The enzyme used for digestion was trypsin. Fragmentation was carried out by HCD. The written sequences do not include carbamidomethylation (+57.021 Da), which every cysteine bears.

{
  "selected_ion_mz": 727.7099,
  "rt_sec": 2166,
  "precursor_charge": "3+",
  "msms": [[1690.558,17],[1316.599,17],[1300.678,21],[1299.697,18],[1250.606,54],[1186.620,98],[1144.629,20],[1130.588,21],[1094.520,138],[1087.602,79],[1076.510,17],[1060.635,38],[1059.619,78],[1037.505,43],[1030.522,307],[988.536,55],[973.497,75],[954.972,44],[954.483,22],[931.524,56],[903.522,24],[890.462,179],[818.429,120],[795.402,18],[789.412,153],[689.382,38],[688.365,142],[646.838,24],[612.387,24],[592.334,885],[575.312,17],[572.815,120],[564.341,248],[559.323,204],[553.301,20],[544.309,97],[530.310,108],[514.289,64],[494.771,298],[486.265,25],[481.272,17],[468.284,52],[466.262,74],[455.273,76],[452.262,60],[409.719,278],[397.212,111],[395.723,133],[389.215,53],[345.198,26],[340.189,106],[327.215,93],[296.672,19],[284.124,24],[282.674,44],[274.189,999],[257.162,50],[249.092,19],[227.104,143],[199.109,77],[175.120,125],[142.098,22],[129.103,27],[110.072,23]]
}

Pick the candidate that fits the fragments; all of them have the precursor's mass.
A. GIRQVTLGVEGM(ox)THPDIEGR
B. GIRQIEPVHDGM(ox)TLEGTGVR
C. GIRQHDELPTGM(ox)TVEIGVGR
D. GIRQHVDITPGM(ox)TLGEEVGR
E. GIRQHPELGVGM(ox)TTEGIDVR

Best fit: E

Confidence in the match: 99%
Peak assignments:
110.072  imm H
175.120  y1
199.109  int(PE-CO)
227.104  int(PE)
249.092  int(M(ox)T)
257.162  y2-NH3
274.189  y2
296.672  b5^2
327.215  b3
340.189  int(PEL)
345.198  b6^2
389.215  y3
397.212  int(PELG)
409.719  b7^2
455.273  b4
466.262  b8^2
486.265  b9-NH3^2
494.771  b9^2
544.309  b10^2
553.301  int(PELGVG)
559.323  y5
564.341  a5
572.815  b11^2
575.312  b5-NH3
592.334  b5
688.365  y6
689.382  b6
789.412  y7
795.402  y15^2
818.429  b7
890.462  y8
903.522  a8
931.524  b8
954.483  b18^2
973.497  y9-CH4SO
988.536  b9
1030.522  y10-CH4SO
1037.505  y9
1076.510  y10-H2O
1087.602  b10
1094.520  y10
1144.629  b11
1250.606  y12
1299.697  y13-CH4SO